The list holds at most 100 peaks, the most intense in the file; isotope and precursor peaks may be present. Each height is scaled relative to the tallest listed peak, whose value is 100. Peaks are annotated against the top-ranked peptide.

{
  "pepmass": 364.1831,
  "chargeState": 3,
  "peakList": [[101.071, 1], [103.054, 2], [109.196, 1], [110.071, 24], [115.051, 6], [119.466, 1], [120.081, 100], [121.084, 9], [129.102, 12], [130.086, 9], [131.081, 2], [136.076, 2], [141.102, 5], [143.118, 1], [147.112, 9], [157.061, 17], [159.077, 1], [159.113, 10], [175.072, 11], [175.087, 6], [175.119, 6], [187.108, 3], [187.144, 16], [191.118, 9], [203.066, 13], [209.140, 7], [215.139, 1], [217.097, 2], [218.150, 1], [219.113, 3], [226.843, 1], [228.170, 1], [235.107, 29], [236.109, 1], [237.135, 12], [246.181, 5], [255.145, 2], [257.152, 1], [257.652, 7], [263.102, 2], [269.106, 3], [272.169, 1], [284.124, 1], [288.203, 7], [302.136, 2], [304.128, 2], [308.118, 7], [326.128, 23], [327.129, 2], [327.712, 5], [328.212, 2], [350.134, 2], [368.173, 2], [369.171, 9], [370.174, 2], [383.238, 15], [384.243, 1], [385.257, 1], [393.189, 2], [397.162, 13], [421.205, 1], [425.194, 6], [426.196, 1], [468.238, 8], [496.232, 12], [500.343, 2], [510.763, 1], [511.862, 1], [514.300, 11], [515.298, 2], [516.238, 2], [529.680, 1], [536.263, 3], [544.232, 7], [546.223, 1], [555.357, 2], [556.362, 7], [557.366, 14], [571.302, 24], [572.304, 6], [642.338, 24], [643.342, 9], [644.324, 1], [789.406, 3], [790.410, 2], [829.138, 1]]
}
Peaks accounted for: y1 147.112; y2 246.181; y3 383.238; y5 571.302; y6 642.338; y7 789.406; y9^2 496.232; b2 187.108; b3 302.136; y1-H2O 129.102; y1-NH3 130.086; y2-H2O 228.170; b3-H2O 284.124; a2 159.113; internal SD-CO 175.072; internal FA-CO 191.118; internal SD 203.066; internal HV-CO 209.140; internal FA 219.113; internal DF-CO 235.107; internal HV 237.135; internal DF 263.102; internal MH 269.106; internal GMH 326.128; internal SDF 350.134; internal MHV 368.173; internal AGMH 397.162; internal GMHV 425.194; immonium H 110.071; immonium F 120.081; immonium F M+1 121.084; internal DF-CO M+1 236.109; internal GMH M+1 327.129; y3 M+1 384.243; internal GMHV M+1 426.196; y5 M+1 572.304; y6 M+1 643.342; y7 M+1 790.410
Assignment: VSDFAGMHVK
Confidence: very strong, 99%
Elemental formula: C48H75N13O14S | Calculated mass: 1089.5277 Da | Cleavages seen: 8 of 9 | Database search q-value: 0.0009 | From protein: Isoleucine--tRNA ligase, cytoplasmic (NCU03575, Q1K4T0) | Residues: 358-367 | Organism: Neurospora crassa | Neutral mass: 1089.527 Da | Order not fixed by the main ion series: G6-M7

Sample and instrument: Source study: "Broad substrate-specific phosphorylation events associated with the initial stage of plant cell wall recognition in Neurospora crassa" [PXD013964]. The sample was taken from Neurospora crassa. Sample details: strain: FGSC 2489; genotype: wild type; medium: Vogel's salts, pre-grown on 2% sucrose; treatment: glucomannodextrins; dose: 2 mM; time: 2 minute. enzyme=trypsin. Which instrument? Q Exactive.